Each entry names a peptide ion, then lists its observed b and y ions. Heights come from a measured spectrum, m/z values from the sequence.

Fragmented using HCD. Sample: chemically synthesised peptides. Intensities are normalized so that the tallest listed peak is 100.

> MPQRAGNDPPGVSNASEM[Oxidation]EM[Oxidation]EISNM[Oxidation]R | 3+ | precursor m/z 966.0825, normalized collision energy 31
(175.119 5) "y1"
(322.154 4) "y2"
(357.159 1) "b3"
(435.698 2) "b8(2+)"
(436.197 10) "y3"
(484.224 3) "b9(2+)"
(513.260 4) "b4"
(523.229 32) "y4"
(561.261 8) "b11(2+)"
(584.297 3) "b5"
(594.738 1) "y9(2+)"
(610.796 5) "b12(2+)"
(636.313 9) "y5"
(641.319 2) "b6"
(654.312 2) "b13(2+)"
(711.333 2) "b14(2+)"
(746.852 5) "b15(2+)"
(755.362 6) "b7"
(765.356 10) "y6"
(790.368 2) "b16(2+)"
(854.889 2) "b17(2+)"
(870.389 100) "b8"
(912.391 7) "y7"
(965.403 2) "y17(2+)"
(967.441 20) "b9"
(1013.929 7) "y18(2+)"
(1041.434 5) "y8"
(1121.516 5) "b11"
(1188.469 4) "y9"
(1220.584 6) "b12"
(1307.616 3) "b13"
(1404.544 5) "y11"
(1421.659 3) "b14"

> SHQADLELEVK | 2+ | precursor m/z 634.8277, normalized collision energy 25
(147.113 10) "y1"
(225.098 100) "b2"
(246.181 20) "y2"
(353.157 26) "b3"
(375.224 3) "y3"
(424.194 8) "b4"
(447.719 2) "b8(2+)"
(488.308 9) "y4"
(512.241 5) "b9(2+)"
(522.782 2) "y9(2+)"
(539.221 8) "b5"
(591.312 27) "y10(2+)"
(652.305 4) "b6"
(730.435 10) "y6"
(781.348 10) "b7"
(845.461 13) "y7"
(894.432 6) "b8"
(916.499 42) "y8"
(1023.474 24) "b9"
(1044.557 83) "y9"
(1122.543 8) "b10"

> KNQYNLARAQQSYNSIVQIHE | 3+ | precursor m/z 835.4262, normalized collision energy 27
(148.060 1) "y1"
(243.145 7) "b2"
(285.119 100) "y2"
(371.204 4) "b3"
(398.203 20) "y3"
(494.770 2) "b8(2+)"
(526.262 10) "y4"
(530.288 2) "b9(2+)"
(534.267 3) "b4"
(594.318 4) "b10(2+)"
(625.330 12) "y5"
(648.310 1) "b5"
(658.347 5) "b11(2+)"
(701.863 5) "b12(2+)"
(738.414 3) "y6"
(761.394 3) "b6"
(783.395 5) "b13(2+)"
(825.446 5) "y7"
(832.431 2) "b7"
(836.924 4) "y14(2+)"
(840.416 8) "b14(2+)"
(872.442 6) "y15(2+)"
(883.932 14) "b15(2+)"
(928.984 4) "y16(2+)"
(939.489 7) "y8"
(940.474 22) "b16(2+)"
(986.006 9) "y17(2+)"
(990.008 18) "b17(2+)"
(1054.038 22) "b18(2+)"
(1067.537 9) "y18(2+)"
(1102.553 7) "y9"
(1110.580 14) "b19(2+)"
(1131.567 9) "y19(2+)"
(1187.628 2) "b10"
(1188.588 10) "y20(2+)"
(1189.585 11) "y10"

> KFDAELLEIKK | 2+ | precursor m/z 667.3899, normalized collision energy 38
(147.113 62) "y1"
(275.208 100) "y2"
(276.171 21) "b2"
(388.292 52) "y3"
(391.198 29) "b3"
(462.235 9) "b4"
(472.295 3) "y8(2+)"
(517.334 30) "y4"
(591.277 28) "b5"
(603.342 2) "y10(2+)"
(630.419 23) "y5"
(704.361 44) "b6"
(743.503 19) "y6"
(817.445 26) "b7"
(872.545 12) "y7"
(943.582 23) "y8"
(946.488 32) "b8"
(1058.609 37) "y9"
(1187.667 3) "b10"
(1205.678 27) "y10"